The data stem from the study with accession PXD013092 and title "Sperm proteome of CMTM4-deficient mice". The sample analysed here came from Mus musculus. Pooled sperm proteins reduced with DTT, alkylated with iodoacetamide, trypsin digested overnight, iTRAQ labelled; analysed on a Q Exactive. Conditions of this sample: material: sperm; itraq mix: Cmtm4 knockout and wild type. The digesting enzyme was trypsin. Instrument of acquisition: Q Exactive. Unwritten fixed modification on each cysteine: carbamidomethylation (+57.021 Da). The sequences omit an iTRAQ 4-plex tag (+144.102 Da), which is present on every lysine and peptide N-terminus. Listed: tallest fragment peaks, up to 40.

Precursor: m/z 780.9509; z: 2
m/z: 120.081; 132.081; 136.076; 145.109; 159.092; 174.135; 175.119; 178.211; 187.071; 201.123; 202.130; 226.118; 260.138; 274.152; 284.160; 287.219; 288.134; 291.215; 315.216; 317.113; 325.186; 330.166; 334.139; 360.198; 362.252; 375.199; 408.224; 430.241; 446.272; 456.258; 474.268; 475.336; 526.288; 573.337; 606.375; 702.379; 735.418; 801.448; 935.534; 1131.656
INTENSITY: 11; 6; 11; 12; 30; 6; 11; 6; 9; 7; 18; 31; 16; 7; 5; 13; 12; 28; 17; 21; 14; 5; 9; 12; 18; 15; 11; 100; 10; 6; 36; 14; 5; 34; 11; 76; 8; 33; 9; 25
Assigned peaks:
y1: 291.215
y2: 362.252
y3: 475.336
y4: 606.375
y5: 735.418
y7: 935.534
y9: 1131.656
b1: 202.130
b2: 315.216
b3: 430.241
a1: 174.135
a2: 287.219
PVS internal: 284.160
SLE internal: 330.166
PVSLE internal: 526.288
cleaved tag: 145.109
Sequence: GIDPVSLEMLAK
Reliability: 99%
Modifications: only the fixed ones; Elemental formula: C64[13C]6H121N15[15N]2O20S; Monoisotopic mass: 1559.8837 Da; Precursor mass error: +2.3 ppm; Backbone bonds with an ion: 9 of 11; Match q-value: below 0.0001; Protein's organism: Mus musculus; Precursor neutral mass: 1559.887 Da; Order not shown by the fragments: P4-V5, S6-L7